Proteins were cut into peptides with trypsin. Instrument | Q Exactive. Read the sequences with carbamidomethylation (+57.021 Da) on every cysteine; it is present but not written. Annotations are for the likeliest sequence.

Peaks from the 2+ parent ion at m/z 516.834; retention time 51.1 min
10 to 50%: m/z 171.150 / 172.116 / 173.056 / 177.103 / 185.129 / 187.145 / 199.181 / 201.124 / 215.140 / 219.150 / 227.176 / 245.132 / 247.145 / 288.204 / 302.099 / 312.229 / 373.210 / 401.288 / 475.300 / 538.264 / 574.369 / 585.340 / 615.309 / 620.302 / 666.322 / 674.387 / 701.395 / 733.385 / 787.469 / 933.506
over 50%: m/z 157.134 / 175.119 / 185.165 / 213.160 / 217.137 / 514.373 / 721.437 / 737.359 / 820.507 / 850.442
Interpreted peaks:
ion	m/z
y6	721.437
b2	213.160
y1	175.119
a2	185.165
y7	820.507
y5	574.369
y4	475.300
b3	312.229
Best match: VLVFVATKR
Confidence: firm
Other candidates: nothing close
Modifications: none | Calculated monoisotopic mass: 1031.6492 Da | Cleavages seen: 5 of 8 | Order not shown by the fragments: V1-L2, A6-K8